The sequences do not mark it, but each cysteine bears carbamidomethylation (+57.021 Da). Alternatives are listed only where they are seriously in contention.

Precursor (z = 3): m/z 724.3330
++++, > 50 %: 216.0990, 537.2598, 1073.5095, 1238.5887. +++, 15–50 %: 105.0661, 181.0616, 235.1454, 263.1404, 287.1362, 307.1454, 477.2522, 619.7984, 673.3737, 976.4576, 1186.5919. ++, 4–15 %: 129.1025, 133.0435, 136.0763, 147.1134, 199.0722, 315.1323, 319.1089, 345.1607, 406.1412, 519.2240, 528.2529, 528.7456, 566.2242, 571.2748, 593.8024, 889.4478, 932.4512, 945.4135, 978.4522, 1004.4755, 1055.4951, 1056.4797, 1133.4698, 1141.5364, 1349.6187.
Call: SQASSCALQPHDSEPVGLCK, confident
Calculated monoisotopic mass: 2169.9783 Da
Backbone bonds with an ion: 10 of 19
Source protein: Fetuin-B (FETUB, A0A6J2CI66)
Position in protein: 216-235
Species: Zalophus californianus
Observed mass: 2169.977 Da
Fragment ions: 129.1025 y1-H2O, 133.0435 C(cam) immonium, 147.1134 y1, 199.0722 b2-NH3, 216.0990 b2, 287.1362 b3, 307.1454 y2, 319.1089 SCA internal, 345.1607 CAL internal, 406.1412 ASSC internal, 477.2522 y4, 566.2242 PHDSE internal, 571.2748 y10++, 619.7984 y11++, 673.3737 y6, 889.4478 y8, 978.4522 y18++, 1004.4755 y9, 1141.5364 y10, 1238.5887 y11, 1349.6187 y12-NH3

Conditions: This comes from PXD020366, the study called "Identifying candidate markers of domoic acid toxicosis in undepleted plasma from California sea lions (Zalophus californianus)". The sample was obtained from Zalophus californianus. Sample conditions: material: plasma, undepleted. Proteins were cut into peptides with trypsin. Measured on Orbitrap Fusion Lumos.